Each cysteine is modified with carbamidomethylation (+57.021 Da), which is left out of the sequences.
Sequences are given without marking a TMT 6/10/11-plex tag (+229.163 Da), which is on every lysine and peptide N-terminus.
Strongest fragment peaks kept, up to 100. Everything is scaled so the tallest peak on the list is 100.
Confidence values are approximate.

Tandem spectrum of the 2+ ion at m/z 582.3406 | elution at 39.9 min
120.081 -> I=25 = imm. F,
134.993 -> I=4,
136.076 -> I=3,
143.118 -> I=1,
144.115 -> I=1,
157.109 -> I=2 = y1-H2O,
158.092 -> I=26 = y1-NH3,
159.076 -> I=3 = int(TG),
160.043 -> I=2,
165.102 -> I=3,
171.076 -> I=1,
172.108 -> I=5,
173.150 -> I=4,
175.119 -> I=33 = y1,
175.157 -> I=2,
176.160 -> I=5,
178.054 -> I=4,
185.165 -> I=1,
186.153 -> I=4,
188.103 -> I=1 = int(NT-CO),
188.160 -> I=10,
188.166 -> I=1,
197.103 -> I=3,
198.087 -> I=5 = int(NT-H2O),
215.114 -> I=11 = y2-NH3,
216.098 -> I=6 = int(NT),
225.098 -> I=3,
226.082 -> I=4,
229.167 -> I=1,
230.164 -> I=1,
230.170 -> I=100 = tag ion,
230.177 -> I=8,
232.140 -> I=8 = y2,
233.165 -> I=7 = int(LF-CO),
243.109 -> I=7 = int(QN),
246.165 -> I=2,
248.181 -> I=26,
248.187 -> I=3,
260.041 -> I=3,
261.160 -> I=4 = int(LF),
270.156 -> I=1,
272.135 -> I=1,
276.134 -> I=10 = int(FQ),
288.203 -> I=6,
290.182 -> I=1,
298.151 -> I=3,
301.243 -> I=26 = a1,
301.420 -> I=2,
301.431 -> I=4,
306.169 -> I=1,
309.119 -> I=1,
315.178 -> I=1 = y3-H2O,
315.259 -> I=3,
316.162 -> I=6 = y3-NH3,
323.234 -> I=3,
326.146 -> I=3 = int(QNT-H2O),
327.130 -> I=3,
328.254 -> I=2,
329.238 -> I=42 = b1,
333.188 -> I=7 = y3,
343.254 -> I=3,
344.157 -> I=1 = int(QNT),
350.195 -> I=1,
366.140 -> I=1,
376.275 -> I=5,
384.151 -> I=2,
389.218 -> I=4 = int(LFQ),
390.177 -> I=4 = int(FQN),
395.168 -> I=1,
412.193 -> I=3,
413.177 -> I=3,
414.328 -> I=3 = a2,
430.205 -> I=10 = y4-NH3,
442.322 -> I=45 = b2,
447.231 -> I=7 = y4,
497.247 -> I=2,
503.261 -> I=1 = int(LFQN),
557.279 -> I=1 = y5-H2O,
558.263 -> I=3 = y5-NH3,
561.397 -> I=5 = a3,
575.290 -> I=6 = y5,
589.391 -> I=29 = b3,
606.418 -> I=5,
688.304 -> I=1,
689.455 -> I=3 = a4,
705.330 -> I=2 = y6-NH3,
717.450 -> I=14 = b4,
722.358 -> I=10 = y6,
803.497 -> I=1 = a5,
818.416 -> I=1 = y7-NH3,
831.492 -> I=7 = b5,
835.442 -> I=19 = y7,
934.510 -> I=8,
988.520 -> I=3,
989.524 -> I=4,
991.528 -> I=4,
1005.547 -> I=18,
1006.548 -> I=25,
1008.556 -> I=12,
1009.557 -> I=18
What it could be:
1) VLFQNTGR - 0.99
Mods: only the fixed ones
Formula: C49[13C]4H87N14[15N]O14
Theoretical neutral mass: 1162.6661 Da
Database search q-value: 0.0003
Protein match: Centrosomal protein of 170 kDa protein B (Cep170b, Q80U49)
Location: 1445-1452
Precursor neutral mass: 1162.667 Da

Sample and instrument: Organism of origin: Mus musculus. The sample: run type: fraction series; material: hippocampus; time: 12 months of age; extract: RIPA-insoluble fraction (8 M urea, 2% SDS); tmt mix: wild type and N40K transgenic; fraction: 29. Cleavage enzyme: trypsin. Data were collected with HCD fragmentation on Q Exactive HF.